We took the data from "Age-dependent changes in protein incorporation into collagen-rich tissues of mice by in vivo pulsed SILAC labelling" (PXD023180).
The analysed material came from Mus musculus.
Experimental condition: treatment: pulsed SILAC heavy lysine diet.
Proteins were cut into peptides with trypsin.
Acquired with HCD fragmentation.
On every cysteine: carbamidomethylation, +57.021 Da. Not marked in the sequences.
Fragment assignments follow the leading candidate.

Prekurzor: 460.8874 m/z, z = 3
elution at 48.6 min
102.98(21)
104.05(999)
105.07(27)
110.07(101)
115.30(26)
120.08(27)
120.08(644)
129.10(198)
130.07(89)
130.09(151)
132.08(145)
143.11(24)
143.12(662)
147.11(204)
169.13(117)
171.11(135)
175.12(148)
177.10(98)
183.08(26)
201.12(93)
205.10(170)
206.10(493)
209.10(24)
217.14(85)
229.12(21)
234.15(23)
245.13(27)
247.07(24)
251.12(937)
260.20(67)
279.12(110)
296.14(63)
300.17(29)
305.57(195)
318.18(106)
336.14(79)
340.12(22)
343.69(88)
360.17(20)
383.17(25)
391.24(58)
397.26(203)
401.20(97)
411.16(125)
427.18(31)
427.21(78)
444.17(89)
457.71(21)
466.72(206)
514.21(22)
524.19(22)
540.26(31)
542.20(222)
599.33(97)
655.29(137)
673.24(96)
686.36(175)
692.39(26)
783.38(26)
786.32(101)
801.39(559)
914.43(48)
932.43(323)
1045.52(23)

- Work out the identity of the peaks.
  147.11	y1 +K
260.20	y2 +L
391.24	y3 +M
599.33	y5 +HA
300.17	y5 2+
686.36	y6 +S
343.69	y6 2+
801.39	y7 +N[Deamidated]
401.20	y7 2+
932.43	y8 +M
466.72	y8 2+
1045.52	y9 +L
279.12	b2 +MF
336.14	b3 +G
129.10	y1-H2O
130.09	y1-NH3
783.38	y7-H2O
914.43	y8-H2O
457.71	y8-H2O 2+
251.12	a2
143.12	internal GL-CO
171.11	internal GL
177.10	internal FG-CO
205.10	internal FG
209.10	internal HA
217.14	internal LM-CO
245.13	internal LM
247.07	internal MN[Deamidated]
296.14	internal SHA
318.18	internal FGL
340.12	internal N[Deamidated]SH
411.16	internal N[Deamidated]SHA
427.18	internal SHAM
104.05	imm. M
110.07	imm. H
120.08	imm. F

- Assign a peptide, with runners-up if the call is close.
  MFGLMN[Deamidated]SHAMLK (confident, 99%)